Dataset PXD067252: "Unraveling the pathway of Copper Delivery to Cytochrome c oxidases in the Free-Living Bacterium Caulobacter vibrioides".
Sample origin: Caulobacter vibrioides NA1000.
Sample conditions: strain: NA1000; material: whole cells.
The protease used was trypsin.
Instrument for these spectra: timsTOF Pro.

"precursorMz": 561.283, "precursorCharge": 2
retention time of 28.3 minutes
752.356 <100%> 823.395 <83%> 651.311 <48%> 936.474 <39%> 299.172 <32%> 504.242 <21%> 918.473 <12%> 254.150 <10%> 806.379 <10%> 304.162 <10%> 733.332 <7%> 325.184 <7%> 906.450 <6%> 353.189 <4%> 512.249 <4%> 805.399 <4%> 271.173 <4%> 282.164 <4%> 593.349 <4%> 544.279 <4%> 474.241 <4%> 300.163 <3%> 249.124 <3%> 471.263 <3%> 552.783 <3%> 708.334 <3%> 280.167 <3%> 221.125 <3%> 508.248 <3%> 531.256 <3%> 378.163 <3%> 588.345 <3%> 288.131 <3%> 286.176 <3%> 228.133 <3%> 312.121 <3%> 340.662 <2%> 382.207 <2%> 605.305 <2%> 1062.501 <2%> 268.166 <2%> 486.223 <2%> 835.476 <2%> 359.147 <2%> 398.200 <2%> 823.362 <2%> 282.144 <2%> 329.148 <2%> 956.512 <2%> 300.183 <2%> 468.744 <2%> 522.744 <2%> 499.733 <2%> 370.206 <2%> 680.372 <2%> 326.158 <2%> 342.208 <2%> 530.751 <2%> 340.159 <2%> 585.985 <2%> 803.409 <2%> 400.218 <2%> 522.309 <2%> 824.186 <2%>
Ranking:
1. ANLATFEAQ(deam)R | confident, 99%
Molecular formula: C48H76N14O17 | Calculated monoisotopic mass: 1120.5513 Da | Intensity explained: 70% | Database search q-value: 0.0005 | Source protein: Large ribosomal subunit protein bL9 (rplI, B8GVN4) | Residues whose order the peaks leave open: A1-N2, E7-A8, Q9-R10
Fragment annotation: y2 at 304.162, y4 at 504.242, y5 at 651.311, y5^2 at 326.158, y6 at 752.356, y7 at 823.395, y8 at 936.474, y8^2 at 468.744, b3 at 299.172, b4 at 370.206, y8-H2O at 918.473, b3-NH3 at 282.144, int. NL at 228.133, int. TF at 249.124, int. LAT-H2O at 268.166, int. LAT at 286.176, int. NLAT at 400.218